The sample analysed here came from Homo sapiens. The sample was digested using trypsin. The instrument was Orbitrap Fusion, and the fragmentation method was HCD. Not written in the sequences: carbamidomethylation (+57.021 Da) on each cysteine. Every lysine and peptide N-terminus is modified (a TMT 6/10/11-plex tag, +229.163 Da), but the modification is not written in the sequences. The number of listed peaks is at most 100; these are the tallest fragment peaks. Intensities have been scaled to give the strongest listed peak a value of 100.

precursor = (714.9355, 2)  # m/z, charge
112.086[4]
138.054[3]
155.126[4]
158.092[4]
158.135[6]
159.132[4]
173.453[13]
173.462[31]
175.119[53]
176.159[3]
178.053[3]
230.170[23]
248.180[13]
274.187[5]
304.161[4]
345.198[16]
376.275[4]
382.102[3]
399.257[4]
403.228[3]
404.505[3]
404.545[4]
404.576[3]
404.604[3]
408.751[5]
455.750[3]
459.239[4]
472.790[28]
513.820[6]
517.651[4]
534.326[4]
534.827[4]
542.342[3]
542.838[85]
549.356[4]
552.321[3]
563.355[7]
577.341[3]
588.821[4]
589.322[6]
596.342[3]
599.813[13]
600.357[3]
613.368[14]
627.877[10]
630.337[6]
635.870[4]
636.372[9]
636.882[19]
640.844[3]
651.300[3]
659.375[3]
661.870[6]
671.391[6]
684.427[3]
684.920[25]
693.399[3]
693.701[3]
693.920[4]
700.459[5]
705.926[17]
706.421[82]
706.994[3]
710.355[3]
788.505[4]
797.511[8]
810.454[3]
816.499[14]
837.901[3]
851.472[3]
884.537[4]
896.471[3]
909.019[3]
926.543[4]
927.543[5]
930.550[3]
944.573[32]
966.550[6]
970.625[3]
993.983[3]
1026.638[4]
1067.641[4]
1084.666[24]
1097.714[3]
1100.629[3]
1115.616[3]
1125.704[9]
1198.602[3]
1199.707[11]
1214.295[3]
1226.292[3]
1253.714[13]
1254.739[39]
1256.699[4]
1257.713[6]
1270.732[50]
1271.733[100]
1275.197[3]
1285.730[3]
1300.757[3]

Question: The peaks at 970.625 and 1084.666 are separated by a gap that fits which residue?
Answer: The distance between the peaks is 114.041, which fits the residue mass of asparagine (N), 114.043.

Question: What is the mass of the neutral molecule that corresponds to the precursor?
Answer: 1427.856 Da, which is the difference m/z − 1.00728 multiplied by 2.

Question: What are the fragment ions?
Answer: 175.12 [y1], 304.16 [y2], 403.23 [y3], 613.37 [y5], 970.63 [y6], 1084.67 [y7], 542.84 [y7++], 345.20 [b1], 459.24 [b2], 816.50 [b3], 1026.64 [b5], 513.82 [b5++], 1125.70 [b6], 563.36 [b6++], 1254.74 [b7], 627.88 [b7++], 158.09 [y1-NH3], 596.34 [y5-NH3], 1067.64 [y7-NH3], 534.33 [y7-NH3++], 788.51 [a3], 1097.71 [a6], 705.93 [p-H2O++], 706.42 [p-NH3++], 112.09 [imm(R-NH3)], 230.17 [whole tag], 534.83 [y7-NH3++ iso1]

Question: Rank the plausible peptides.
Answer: DNKPLVER, probability 0.98

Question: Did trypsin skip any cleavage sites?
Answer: Count: 0.

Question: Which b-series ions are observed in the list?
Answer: b1, b2, b3, b5, b6 and b7.

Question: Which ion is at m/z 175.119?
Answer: At m/z 175.119 the ion is y1, which denotes the last residue (R), charge 1+.

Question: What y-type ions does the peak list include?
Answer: y1, y2, y3, y5, y6 and y7.